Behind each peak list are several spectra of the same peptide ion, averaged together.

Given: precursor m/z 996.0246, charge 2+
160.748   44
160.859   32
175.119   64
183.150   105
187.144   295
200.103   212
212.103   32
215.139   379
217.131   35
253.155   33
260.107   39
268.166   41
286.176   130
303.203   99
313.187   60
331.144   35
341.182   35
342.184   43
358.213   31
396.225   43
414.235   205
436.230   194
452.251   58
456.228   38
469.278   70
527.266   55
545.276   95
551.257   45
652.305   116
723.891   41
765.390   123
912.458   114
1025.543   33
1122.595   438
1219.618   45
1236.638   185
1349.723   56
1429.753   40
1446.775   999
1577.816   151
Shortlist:
  TLAQMPINPLFITDFNR 99%
Modified residues: none; Chemical formula: C91H143N23O25S; Bond coverage: 14 of 16
Explained peaks:
mz,ion
175.119,y1
187.144,a2
200.103,internal-AQ
212.103,internal-NP
215.139,b2
260.107,internal-QM
268.166,b3-18
286.176,b3
313.187,internal-LAQ
331.144,internal-AQM
342.184,internal-MPI
358.213,internal-PLF
396.225,b4-18
414.235,b4
436.230,y3
456.228,internal-MPIN
527.266,b5-18
545.276,b5
551.257,y4
652.305,y5
723.891,y12^2+
765.390,y6
912.458,y7
1025.543,y8
1122.595,y9
1219.618,y10-17
1236.638,y10
1349.723,y11
1429.753,y12-17
1446.775,y12
1577.816,y13

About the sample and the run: Origin (species): Escherichia coli. The method of fragmentation was HCD.